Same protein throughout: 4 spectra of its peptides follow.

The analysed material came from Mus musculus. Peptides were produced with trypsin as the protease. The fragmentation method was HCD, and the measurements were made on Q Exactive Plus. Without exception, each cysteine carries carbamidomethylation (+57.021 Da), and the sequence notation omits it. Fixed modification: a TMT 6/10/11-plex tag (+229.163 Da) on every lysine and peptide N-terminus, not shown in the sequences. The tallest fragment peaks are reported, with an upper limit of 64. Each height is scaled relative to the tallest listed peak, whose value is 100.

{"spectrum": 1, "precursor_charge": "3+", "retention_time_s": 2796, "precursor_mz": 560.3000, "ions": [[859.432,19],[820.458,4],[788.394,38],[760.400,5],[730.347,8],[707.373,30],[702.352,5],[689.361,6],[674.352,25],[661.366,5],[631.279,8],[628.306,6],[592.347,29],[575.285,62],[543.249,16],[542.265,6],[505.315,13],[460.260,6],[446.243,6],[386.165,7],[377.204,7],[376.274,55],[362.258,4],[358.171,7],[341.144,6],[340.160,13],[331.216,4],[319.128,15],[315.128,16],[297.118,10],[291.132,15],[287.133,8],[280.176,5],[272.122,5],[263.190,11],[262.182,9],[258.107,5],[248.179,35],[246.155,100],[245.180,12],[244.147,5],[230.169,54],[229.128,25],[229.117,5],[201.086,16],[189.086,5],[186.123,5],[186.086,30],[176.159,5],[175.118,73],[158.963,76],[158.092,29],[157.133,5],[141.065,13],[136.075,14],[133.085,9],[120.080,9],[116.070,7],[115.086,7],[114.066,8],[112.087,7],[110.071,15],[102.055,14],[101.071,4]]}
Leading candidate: TEDVNALDSEK (99%)
Peaks accounted for: 102.055 -> immonium E; 230.169 -> whole tag; 331.216 -> b1+; 376.274 -> y1+; 460.260 -> b2+; 505.315 -> y2+; 575.285 -> b3+; 592.347 -> y3+; 674.352 -> b4+; 689.361 -> y4-H2O+; 707.373 -> y4+; 760.400 -> a5+; 788.394 -> b5+; 820.458 -> y5+; 859.432 -> b6+

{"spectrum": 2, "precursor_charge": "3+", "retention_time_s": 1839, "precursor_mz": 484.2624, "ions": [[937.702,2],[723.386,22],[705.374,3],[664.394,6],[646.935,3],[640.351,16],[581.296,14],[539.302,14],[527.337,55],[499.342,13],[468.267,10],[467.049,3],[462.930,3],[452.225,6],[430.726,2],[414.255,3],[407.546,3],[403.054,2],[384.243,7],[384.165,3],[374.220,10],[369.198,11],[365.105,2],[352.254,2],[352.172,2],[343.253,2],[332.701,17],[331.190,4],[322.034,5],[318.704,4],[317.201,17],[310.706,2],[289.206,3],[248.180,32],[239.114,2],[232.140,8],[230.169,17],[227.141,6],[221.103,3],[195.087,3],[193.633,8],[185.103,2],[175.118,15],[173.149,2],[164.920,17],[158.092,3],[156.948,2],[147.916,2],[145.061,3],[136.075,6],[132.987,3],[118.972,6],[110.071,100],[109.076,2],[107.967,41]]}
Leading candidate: SPLHM[Oxidation]TAVHGR (99%)
Peaks accounted for: 110.071 -> immonium H; 158.092 -> y1-NH3+; 175.118 -> y1+; 185.103 -> y3++; 195.087 -> internal HG; 230.169 -> whole tag; 232.140 -> y2+; 289.206 -> a1+; 317.201 -> b1+; 332.701 -> b4++; 352.172 -> y3-NH3+; 369.198 -> y3+; 414.255 -> b2+; 462.930 -> precursor-CH4SO+++; 468.267 -> y4+; 499.342 -> a3+; 527.337 -> b3+; 539.302 -> y5+; 640.351 -> y6+; 664.394 -> b4+; 723.386 -> y7-CH4SO+

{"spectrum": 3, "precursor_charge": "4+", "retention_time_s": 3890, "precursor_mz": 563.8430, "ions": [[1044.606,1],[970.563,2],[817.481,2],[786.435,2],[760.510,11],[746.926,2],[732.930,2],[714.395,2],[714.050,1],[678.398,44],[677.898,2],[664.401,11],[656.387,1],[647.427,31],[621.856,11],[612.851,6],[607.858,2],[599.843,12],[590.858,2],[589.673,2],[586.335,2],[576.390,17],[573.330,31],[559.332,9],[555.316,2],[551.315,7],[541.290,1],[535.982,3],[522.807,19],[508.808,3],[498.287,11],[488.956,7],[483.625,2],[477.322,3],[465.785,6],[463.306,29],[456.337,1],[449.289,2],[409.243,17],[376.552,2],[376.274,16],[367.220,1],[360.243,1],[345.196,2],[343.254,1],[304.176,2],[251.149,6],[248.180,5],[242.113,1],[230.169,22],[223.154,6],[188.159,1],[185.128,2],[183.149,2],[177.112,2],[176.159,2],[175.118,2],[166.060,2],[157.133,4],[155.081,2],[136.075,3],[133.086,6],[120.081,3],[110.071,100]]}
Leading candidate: DKDLNTPLHLAISK (99%)
Peaks accounted for: 110.071 -> immonium H; 157.133 -> internal LA-CO; 185.128 -> internal LA; 223.154 -> y2-H2O++; 230.169 -> whole tag; 251.149 -> internal LH; 345.196 -> b1+; 376.274 -> y1+; 409.243 -> b3++; 449.289 -> y6++; 463.306 -> y2+; 465.785 -> b4++; 498.287 -> b9+++; 522.807 -> b5++; 535.982 -> b10+++; 573.330 -> b6++; 576.390 -> y3+; 612.851 -> b7-H2O++; 621.856 -> b7++; 647.427 -> y4+; 678.398 -> b8++; 746.926 -> b9++; 760.510 -> y5+; 817.481 -> b3+; 1044.606 -> b5+

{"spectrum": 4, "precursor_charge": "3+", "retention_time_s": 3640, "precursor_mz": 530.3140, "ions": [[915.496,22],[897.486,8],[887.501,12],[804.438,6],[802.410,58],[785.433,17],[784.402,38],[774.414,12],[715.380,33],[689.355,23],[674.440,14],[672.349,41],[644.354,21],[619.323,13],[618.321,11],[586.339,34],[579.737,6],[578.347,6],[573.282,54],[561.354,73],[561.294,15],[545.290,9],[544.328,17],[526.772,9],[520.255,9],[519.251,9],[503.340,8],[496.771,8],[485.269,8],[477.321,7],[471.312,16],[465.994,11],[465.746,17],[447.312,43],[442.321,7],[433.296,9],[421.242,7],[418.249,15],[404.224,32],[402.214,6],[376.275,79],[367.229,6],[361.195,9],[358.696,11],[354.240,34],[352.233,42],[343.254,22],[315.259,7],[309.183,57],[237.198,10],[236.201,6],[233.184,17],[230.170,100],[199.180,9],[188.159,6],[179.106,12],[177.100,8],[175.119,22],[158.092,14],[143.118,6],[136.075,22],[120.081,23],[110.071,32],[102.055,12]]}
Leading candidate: IQDESLINAK (99%)
Peaks accounted for: 102.055 -> immonium E; 230.170 -> whole tag; 315.259 -> a1+; 343.254 -> b1+; 376.275 -> y1+; 447.312 -> y2+; 471.312 -> b2+; 544.328 -> y3-NH3+; 561.354 -> y3+; 586.339 -> b3+; 674.440 -> y4+; 715.380 -> b4+; 774.414 -> a5+; 784.402 -> b5-H2O+; 802.410 -> b5+; 887.501 -> a6+; 897.486 -> b6-H2O+; 915.496 -> b6+

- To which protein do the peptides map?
  Serine/threonine-protein phosphatase 6 regulatory ankyrin repeat subunit B (Ankrd44, B2RXR6).

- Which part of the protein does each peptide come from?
  TEDVNALDSEK (31-41), SPLHMTAVHGR (308-318), DKDLNTPLHLAISK (903-916), IQDESLINAK (929-938).

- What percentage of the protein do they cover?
  They cover 5% of the protein, 46 of its 993 residues.